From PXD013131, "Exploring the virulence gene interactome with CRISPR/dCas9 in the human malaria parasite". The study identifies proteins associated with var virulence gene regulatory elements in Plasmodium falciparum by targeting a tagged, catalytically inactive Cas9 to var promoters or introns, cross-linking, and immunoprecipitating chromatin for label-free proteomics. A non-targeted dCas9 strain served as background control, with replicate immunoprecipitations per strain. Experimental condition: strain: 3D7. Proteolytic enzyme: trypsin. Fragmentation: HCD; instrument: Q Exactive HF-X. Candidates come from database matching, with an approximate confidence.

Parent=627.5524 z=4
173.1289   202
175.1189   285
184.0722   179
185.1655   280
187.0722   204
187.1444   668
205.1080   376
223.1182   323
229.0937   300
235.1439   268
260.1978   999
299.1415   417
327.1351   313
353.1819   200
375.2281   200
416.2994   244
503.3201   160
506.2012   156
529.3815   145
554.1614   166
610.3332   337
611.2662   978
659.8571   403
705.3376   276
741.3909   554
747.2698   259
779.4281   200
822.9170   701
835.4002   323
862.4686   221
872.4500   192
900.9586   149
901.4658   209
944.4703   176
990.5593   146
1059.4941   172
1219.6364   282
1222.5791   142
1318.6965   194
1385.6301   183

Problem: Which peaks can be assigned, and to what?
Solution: 260.1978 y2+ +IK; 375.2281 y3+ +D; 503.3201 y4+ +K; 862.4686 y7+ +DML; 990.5593 y8+ +K; 1219.6364 y10+ +ND; 610.3332 y10++; 1318.6965 y11+ +V; 659.8571 y11++; 741.3909 y12++ +Y; 822.9170 y13++ +Y; 872.4500 y14++ +V; 900.9586 y15++ +G; 944.4703 y16++ +S; 229.0937 b2+ +NN; 506.2012 b4+ +NY; 747.2698 b7-NH3+; 299.1415 int. YY-CO; 327.1351 int. YY; 901.4658 y15++ M+1

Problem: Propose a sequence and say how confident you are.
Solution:
  NNNYNSGVYYVNDKDMLKDIK	0.99

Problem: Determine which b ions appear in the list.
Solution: b2 and b4.

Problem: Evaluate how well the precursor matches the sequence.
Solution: We calculate m/z 627.5522, so the error is +0.3 ppm.